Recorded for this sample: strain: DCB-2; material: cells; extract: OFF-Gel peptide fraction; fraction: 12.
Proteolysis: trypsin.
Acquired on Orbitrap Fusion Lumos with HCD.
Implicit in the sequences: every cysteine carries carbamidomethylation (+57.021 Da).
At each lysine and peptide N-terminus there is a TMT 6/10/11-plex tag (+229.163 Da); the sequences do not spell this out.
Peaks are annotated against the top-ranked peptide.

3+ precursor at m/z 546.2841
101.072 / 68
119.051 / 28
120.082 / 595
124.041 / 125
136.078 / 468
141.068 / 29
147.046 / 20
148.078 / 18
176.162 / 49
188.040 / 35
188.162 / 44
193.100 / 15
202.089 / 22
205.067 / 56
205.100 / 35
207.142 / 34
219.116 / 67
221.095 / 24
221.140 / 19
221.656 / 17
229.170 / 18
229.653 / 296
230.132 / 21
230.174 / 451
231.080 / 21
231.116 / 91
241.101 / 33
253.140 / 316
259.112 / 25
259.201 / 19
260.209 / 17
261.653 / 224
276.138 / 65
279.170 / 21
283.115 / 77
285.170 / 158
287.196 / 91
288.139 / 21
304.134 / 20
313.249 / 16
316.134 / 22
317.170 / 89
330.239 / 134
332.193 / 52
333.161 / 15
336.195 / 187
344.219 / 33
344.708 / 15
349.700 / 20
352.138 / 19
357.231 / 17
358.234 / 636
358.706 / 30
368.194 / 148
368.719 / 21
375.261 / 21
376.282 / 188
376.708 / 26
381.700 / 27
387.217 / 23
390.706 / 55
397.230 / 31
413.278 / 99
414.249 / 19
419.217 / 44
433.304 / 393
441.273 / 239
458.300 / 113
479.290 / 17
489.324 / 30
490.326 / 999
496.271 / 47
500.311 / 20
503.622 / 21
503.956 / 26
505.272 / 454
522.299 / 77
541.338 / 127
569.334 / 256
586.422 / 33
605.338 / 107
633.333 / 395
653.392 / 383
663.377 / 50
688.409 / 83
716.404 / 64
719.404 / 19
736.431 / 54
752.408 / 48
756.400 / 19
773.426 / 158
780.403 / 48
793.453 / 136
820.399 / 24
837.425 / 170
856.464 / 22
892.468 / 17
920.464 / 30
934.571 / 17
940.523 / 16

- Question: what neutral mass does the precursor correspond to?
  From (m/z − 1.00728) × 3 we get 1635.830 Da.

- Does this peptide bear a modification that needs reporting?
  Yes, it carries oxidation on M3 and oxidation on M7.

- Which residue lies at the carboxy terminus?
  K = lysine.

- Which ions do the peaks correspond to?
  101.072 [imm(Q)], 120.082 [imm(F)], 136.078 [imm(Y)], 193.100 [internal-YG-CO], 205.067 [internal-GM(+15.99)], 205.100 [internal-FG], 221.095 [internal-YG], 230.174 [cleaved tag], 259.201 [a1], 276.138 [internal-QF], 287.196 [b1], 330.239 [a2], 333.161 [internal-QFG], 352.138 [internal-FGM(+15.99)], 358.234 [b2], 376.282 [y1], 433.304 [y2], 441.273 [b3-CH4SO], 490.326 [y3], 505.272 [b3], 569.334 [b4-CH4SO], 605.338 [a4], 633.333 [b4], 653.392 [y4], 716.404 [b5-CH4SO], 736.431 [y5-CH4SO], 752.408 [a5], 773.426 [b6-CH4SO], 780.403 [b5], 793.453 [y6-CH4SO], 820.399 [b6-NH3], 837.425 [b6], 920.464 [b7-CH4SO], 940.523 [y7-CH4SO]

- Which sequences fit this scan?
  1. GAM(+15.99)QFGM(+15.99)YGGK - high

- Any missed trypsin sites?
  It has none.

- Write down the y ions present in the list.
  y1, y2, y3 and y4.

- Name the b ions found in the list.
  b1, b2, b3, b4, b5 and b6.

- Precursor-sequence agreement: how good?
  Expected m/z 546.2791; deviation +9.1 ppm.